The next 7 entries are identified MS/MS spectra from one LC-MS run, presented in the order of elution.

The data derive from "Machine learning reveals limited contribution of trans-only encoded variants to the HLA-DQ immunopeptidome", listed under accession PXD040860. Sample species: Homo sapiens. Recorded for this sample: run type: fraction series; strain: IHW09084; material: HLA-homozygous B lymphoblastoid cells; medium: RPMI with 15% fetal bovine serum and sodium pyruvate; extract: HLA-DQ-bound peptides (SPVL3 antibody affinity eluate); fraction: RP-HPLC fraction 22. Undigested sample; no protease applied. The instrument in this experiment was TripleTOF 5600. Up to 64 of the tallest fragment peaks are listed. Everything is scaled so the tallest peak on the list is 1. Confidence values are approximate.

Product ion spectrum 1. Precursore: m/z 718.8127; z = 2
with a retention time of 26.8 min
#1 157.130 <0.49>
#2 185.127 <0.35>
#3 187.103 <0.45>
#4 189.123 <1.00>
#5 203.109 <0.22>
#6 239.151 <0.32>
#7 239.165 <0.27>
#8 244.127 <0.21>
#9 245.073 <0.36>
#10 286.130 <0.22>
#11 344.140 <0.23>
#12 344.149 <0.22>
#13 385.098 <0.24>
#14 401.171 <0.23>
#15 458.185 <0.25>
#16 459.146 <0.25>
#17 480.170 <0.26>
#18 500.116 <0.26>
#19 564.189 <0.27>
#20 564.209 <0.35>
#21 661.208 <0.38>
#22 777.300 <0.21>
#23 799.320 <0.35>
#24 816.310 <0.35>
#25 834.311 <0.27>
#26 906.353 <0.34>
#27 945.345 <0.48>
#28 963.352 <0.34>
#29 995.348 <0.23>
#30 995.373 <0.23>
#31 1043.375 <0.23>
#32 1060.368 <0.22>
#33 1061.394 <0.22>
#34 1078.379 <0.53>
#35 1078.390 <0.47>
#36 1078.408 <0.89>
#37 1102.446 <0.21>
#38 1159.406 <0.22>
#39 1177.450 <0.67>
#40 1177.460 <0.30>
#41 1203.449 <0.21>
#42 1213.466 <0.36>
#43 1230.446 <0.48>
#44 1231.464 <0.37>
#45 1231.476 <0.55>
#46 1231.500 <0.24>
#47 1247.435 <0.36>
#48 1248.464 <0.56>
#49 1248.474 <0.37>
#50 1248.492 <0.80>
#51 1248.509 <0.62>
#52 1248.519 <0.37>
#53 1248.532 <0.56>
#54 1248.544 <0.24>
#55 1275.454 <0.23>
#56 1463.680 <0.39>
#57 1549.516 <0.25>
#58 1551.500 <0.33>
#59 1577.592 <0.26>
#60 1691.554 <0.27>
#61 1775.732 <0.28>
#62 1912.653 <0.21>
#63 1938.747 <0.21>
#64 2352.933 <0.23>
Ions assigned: 189.123 [y2] | 401.171 [b4] | 834.311 [b8] | 963.352 [b9] | 1078.390 [b10] | 1177.460 [b11] | 1248.509 [b12] | 816.310 [b8-H2O] | 945.345 [b9-H2O] | 1060.368 [b10-H2O] | 1231.476 [b12-NH3] | 458.185 [internal DIDN]
Possible identities:
1. GDIDNDGFEDVAIG	fairly confident
Molecular formula: C60H89N15O26; Calculated mass: 1435.6103 Da; Precursor mass error: +0.4 ppm; Measured neutral mass: 1435.611 Da

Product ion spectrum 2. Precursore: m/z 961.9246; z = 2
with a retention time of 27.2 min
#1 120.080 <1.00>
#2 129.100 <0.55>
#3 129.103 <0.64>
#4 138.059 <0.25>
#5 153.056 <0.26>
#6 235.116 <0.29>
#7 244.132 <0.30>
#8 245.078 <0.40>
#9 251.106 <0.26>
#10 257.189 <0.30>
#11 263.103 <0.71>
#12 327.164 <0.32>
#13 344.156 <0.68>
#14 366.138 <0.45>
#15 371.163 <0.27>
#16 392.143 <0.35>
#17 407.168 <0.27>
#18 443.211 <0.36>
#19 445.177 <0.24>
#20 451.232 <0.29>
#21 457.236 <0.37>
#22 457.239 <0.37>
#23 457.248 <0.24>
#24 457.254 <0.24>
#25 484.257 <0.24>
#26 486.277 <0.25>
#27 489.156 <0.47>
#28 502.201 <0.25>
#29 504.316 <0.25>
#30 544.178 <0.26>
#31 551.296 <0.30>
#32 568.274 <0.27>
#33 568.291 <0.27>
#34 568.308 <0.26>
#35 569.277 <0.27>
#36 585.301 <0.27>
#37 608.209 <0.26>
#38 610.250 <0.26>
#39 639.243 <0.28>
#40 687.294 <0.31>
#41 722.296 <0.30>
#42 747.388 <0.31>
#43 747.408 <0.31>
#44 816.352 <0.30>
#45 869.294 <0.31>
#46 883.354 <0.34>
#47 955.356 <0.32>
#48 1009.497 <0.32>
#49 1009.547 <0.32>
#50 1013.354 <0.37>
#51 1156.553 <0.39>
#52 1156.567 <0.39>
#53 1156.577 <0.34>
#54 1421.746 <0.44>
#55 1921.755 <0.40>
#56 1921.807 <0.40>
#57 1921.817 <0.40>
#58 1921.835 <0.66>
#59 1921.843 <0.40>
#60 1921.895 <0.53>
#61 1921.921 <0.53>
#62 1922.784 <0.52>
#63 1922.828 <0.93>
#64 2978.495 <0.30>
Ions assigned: 747.388 [y6] | 1156.577 [y9] | 263.103 [b2] | 392.143 [b3] | 489.156 [b4-H2O] | 1922.828 [prec] | 120.080 [F immonium]
Possible identities:
1. FDEDEMFYVDLDKKE	fairly confident
Molecular formula: C86H123N17O31S; Calculated mass: 1921.8292 Da; Precursor mass error: +2.9 ppm; Measured neutral mass: 1921.835 Da

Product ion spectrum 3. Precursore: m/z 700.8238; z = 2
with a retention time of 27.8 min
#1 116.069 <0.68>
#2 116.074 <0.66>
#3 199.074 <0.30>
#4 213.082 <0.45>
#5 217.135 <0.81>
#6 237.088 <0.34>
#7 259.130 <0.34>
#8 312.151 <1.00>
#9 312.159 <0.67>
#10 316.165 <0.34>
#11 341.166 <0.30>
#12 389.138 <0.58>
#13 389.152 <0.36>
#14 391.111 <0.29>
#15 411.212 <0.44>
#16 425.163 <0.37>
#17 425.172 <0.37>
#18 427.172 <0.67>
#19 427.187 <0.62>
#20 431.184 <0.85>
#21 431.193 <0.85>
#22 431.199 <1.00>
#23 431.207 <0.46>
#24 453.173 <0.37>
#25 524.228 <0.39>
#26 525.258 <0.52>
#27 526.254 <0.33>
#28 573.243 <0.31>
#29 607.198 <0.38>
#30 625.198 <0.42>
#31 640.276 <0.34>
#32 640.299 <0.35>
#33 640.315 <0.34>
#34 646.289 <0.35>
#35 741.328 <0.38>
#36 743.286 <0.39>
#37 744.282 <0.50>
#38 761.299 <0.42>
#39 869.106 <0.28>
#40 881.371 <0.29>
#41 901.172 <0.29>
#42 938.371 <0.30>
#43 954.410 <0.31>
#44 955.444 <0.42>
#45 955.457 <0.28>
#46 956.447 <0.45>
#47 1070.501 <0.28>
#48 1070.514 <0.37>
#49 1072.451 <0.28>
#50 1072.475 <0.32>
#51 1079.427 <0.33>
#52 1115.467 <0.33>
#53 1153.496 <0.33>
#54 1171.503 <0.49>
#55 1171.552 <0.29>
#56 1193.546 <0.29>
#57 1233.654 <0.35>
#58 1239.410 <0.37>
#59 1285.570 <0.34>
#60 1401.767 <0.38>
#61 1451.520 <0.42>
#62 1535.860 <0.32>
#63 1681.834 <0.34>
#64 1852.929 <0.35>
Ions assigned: 116.069 [y1] | 1070.514 [y10] | 646.289 [b6] | 761.299 [b7] | 1072.451 [b10] | 1285.570 [b12] | 312.159 [y3-NH3] | 427.187 [y4-NH3] | 525.258 [y5-H2O] | 526.254 [y5-NH3] | 955.457 [y9-H2O] | 956.447 [y9-NH3] | 199.074 [b2-H2O] | 743.286 [b7-H2O] | 744.282 [b7-NH3] | 1153.496 [b11-H2O] | 316.165 [internal PFA] | 431.193 [internal PFAD]
Possible identities:
1. DTNPFADPVDVNP	fairly confident
Molecular formula: C61H89N15O23; Calculated mass: 1399.6256 Da; Precursor mass error: +5.3 ppm; Measured neutral mass: 1399.633 Da

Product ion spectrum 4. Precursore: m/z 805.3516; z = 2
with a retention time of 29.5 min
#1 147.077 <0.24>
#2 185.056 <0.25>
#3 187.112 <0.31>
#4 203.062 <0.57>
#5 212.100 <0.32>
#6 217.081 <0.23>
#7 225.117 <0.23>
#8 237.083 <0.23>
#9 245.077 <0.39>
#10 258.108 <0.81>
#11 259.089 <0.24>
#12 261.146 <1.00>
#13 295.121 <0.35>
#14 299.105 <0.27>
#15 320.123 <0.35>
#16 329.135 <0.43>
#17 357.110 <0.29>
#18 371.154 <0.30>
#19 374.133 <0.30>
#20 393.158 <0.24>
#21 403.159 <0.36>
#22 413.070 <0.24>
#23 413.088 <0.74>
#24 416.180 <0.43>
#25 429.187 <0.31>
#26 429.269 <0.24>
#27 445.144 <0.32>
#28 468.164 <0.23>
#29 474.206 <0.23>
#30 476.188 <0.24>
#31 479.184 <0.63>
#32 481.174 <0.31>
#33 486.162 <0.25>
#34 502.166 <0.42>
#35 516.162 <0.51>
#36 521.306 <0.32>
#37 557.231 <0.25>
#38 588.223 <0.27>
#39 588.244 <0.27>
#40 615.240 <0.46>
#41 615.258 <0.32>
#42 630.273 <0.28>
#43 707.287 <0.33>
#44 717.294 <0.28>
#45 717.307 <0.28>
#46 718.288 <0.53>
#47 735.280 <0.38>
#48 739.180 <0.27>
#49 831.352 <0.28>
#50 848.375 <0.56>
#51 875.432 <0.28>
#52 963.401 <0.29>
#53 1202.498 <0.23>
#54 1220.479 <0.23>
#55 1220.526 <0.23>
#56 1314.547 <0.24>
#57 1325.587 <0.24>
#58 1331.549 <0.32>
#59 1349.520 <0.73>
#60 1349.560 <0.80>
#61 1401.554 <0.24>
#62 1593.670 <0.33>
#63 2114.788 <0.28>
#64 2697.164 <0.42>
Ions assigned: 261.146 [y2] | 416.180 [b4] | 588.223 [b6] | 735.280 [b7] | 848.375 [b8] | 963.401 [b9] | 1220.526 [b11] | 1349.560 [b12] | 630.273 [y5-NH3] | 717.294 [b7-H2O] | 831.352 [b8-NH3] | 1202.498 [b11-H2O] | 1331.549 [b12-H2O] | 320.123 [internal DGF] | 374.133 [internal NSDG]
Possible identities:
1. DVNSDGFLDEQELE	confident
Molecular formula: C67H100N16O30; Calculated mass: 1608.6791 Da; Precursor mass error: +5.9 ppm; Measured neutral mass: 1608.689 Da

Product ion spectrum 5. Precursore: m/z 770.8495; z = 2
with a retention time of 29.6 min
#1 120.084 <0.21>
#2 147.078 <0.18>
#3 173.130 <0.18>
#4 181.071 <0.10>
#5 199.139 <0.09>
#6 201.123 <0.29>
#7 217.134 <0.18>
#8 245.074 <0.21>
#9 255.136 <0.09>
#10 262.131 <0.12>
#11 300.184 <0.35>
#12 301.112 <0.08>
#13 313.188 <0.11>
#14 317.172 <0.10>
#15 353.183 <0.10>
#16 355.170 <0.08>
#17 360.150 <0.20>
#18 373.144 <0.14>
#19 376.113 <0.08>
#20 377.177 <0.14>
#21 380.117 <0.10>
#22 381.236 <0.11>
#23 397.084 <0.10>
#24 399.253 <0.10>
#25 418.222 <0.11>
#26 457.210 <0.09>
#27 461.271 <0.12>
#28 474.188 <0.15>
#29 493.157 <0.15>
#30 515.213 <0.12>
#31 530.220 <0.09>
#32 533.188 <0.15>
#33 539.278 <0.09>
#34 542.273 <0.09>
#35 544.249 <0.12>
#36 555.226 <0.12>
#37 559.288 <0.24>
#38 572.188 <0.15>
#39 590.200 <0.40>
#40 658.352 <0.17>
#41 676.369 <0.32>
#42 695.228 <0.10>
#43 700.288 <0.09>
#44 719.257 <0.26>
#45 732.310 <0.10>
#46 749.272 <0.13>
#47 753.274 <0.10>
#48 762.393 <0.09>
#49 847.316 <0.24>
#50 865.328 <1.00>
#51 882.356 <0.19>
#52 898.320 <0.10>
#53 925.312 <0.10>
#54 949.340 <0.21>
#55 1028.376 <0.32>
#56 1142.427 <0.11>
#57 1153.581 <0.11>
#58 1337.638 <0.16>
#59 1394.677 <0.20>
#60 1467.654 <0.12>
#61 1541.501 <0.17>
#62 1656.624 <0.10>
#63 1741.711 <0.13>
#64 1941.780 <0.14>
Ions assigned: 147.078 [y1] | 865.328 [y7] | 1028.376 [y8] | 1142.427 [y9] | 201.123 [b2] | 399.253 [b4] | 676.369 [b6] | 847.316 [y7-H2O] | 658.352 [b6-H2O] | 173.130 [a2] | 313.188 [internal VVN] | 493.157 [internal FDDD] | 719.257 [internal PFDDDE]
Possible identities:
1. SLVVNYPFDDDEQ	fairly confident
Molecular formula: C68H97N15O26; Calculated mass: 1539.6729 Da; Precursor mass error: +7.5 ppm; Measured neutral mass: 1539.684 Da

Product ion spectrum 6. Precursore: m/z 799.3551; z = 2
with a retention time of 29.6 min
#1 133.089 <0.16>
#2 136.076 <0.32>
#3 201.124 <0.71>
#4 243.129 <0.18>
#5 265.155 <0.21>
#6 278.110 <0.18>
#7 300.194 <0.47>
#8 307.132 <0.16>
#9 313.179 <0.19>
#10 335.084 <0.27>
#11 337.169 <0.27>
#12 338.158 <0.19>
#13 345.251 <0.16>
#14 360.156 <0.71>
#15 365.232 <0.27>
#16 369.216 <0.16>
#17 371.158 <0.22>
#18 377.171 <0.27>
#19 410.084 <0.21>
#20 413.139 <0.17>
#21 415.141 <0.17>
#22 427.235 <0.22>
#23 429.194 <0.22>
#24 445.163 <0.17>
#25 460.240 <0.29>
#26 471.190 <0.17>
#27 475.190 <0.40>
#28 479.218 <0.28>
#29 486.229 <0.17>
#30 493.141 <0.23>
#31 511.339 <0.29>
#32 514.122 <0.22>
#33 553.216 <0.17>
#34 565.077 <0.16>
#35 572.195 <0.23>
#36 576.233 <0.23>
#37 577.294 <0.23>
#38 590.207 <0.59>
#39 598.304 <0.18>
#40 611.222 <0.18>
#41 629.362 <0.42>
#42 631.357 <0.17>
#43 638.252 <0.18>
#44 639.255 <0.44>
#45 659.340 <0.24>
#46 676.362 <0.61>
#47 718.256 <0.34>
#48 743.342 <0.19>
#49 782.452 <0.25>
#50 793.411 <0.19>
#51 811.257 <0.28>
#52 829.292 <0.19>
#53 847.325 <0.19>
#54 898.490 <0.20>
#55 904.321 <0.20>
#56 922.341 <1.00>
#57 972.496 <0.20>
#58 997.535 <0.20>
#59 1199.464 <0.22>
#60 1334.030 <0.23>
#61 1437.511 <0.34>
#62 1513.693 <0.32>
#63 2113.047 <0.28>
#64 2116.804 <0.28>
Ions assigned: 922.341 [y8] | 1199.464 [y10] | 201.124 [b2] | 300.194 [b3] | 676.362 [b6] | 904.321 [y8-H2O] | 659.340 [b6-NH3] | 360.156 [internal PFD] | 590.207 [internal PFDDD] | 136.076 [Y immonium]
Possible identities:
1. SLVVNYPFDDDEQG	fairly confident
Molecular formula: C70H100N16O27; Calculated mass: 1596.6944 Da; Precursor mass error: +0.8 ppm; Measured neutral mass: 1596.696 Da

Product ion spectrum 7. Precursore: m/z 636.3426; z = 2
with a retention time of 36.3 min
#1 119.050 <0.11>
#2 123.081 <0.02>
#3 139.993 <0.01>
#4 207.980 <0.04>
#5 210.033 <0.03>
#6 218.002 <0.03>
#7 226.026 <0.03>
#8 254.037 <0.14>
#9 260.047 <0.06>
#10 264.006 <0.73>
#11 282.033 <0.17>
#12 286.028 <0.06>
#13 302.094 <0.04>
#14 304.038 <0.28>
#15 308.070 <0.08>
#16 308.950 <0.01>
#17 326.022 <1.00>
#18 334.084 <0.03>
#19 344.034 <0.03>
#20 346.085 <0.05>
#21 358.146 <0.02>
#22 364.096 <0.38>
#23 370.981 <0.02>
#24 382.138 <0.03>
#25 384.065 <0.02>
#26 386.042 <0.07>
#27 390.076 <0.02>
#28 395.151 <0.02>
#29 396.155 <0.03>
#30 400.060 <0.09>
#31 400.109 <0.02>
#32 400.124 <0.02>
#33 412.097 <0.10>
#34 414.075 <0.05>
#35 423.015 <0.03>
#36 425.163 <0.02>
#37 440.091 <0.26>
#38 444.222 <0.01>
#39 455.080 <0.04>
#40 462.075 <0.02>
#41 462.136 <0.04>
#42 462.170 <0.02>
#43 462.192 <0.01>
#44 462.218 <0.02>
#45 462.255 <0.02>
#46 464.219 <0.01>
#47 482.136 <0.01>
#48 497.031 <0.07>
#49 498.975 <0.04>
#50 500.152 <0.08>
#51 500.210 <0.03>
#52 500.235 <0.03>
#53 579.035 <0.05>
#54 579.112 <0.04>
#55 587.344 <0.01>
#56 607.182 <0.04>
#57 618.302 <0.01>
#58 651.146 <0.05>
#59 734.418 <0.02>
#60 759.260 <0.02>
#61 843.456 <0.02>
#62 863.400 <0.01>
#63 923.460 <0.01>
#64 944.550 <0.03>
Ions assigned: 587.344 [y5] | 734.418 [y6] | 944.550 [y8] | 425.163 [b4]
Possible identities:
1. (-17.03)-QESPLFNNVKL	fairly confident
Molecular formula: C58H90N14O18; Calculated mass: 1270.6558 Da; Precursor mass error: +11.7 ppm; Measured neutral mass: 1270.671 Da